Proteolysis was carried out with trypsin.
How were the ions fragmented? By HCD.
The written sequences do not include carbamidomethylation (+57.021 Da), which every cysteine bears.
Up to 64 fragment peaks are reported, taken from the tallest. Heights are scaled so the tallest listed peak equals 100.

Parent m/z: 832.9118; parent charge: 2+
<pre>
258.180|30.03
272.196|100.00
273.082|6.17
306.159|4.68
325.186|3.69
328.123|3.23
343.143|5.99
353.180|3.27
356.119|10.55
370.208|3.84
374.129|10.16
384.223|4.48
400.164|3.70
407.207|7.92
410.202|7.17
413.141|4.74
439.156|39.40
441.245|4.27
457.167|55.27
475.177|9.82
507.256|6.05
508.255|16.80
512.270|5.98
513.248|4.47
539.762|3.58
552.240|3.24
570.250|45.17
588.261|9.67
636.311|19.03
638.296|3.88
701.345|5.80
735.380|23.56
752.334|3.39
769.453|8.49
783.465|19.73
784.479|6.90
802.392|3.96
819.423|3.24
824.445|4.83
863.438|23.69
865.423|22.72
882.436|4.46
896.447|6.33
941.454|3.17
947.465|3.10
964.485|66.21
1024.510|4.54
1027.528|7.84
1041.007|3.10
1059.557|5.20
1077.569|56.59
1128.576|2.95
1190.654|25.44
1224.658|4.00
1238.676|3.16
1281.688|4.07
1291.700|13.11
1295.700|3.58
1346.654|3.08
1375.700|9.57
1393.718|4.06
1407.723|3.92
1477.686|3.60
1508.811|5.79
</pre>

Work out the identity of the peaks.
306.159  y2 +MR
407.207  y3 +T
508.255  y4 +T
636.311  y5 +Q
735.380  y6 +V
863.438  y7 +Q
964.485  y8 +T
1077.569  y9 +L
1190.654  y10 +L
1291.700  y11 +T
273.082  b2 +(carb)-DN
374.129  b3 +T
475.177  b4 +T
588.261  b5 +L
701.345  b6 +L
802.392  b7 +T
947.465  y8-17
1059.557  y9-18
356.119  b3-18
457.167  b4-18
570.250  b5-18

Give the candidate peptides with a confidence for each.
- (carb)-DNTTLLTQVQTTMR | secure

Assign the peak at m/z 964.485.
m/z 964.485: y8, the last 8 residues (TQVQTTMR), charge 1+.

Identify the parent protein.
Dynactin subunit 2 (DCTN2, Q13561), residues 366 to 379.

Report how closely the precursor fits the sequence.
The calculated m/z equals 832.9172; accordingly, the error equals -6.5 ppm.